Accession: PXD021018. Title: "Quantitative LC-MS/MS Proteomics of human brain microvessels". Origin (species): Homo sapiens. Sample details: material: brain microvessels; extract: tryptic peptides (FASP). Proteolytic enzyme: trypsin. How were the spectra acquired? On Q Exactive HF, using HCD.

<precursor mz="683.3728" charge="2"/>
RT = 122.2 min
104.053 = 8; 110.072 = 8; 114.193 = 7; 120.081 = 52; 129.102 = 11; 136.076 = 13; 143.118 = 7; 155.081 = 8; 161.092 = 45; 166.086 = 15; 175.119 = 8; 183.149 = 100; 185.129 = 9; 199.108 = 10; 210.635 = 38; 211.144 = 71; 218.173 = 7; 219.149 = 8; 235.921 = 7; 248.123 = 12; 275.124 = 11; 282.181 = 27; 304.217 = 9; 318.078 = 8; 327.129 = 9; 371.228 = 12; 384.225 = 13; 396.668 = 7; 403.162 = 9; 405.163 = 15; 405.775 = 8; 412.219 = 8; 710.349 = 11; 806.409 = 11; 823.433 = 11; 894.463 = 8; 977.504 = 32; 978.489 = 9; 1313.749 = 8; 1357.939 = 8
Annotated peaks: 143.12 a2; 161.09 y2; 282.18 internal-PIA; 327.13 internal-NPD; 371.23 y4; 384.23 b4; 710.35 b7; 806.41 b8-NH3; 823.43 b8; 894.46 b9; 977.50 b10-H2O; 978.49 b10-NH3
ID: LGVNPDNIATPIAA - probable, 90%
Chemical formula: C60H100N16O20
Monoisotopic mass: 1364.7300 Da
Bond coverage: 6 of 13
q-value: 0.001
Precursor neutral mass: 1364.731 Da
Peptide ends: one end was not made by the enzyme
Stretches of unproven order: L1-N4, P5-N7, P11-I12